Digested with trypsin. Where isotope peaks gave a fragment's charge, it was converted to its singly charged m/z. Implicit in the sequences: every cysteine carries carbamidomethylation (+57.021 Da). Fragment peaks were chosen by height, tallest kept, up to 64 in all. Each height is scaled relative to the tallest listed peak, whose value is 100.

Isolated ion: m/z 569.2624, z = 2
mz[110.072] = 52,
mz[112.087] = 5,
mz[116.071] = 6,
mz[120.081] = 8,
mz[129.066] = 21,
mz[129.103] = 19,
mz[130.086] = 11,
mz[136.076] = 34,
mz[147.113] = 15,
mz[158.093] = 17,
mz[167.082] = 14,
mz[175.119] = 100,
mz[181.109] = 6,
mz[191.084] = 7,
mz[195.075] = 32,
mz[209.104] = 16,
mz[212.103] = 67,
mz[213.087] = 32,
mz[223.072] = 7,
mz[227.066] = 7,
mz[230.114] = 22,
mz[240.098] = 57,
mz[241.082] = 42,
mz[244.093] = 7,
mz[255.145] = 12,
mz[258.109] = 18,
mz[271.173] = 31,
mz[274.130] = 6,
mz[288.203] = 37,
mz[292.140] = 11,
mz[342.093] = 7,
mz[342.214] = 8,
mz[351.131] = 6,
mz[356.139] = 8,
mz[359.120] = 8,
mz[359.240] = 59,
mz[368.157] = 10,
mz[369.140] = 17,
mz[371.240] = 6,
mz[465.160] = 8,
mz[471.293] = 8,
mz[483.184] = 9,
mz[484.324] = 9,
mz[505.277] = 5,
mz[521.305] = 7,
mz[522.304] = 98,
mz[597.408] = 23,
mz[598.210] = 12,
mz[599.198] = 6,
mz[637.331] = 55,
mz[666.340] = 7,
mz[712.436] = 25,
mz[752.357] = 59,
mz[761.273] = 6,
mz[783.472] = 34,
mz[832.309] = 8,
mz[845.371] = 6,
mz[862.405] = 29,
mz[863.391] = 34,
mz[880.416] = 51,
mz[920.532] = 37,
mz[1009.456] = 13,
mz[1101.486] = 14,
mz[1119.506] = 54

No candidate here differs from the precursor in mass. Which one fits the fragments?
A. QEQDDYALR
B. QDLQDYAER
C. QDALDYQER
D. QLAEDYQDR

A

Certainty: 99%
Fragment ions: 112.087 -> R-NH3 immonium | 136.076 -> Y immonium | 158.093 -> y1-NH3 | 175.119 -> y1 | 230.114 -> a2 | 240.098 -> b2-H2O | 241.082 -> b2-NH3 | 244.093 -> int(QD) | 258.109 -> b2 | 271.173 -> y2-NH3 | 288.203 -> y2 | 342.214 -> y3-NH3 | 359.120 -> int(QDD) | 359.240 -> y3 | 368.157 -> b3-H2O | 369.140 -> b3-NH3 | 465.160 -> int(DDYA) | 483.184 -> b4-H2O | 505.277 -> y4-NH3 | 522.304 -> y4 | 598.210 -> b5-H2O | 599.198 -> b5-NH3 | 637.331 -> y5 | 752.357 -> y6 | 761.273 -> b6-H2O | 832.309 -> b7-H2O | 862.405 -> y7-H2O | 863.391 -> y7-NH3 | 880.416 -> y7 | 1009.456 -> y8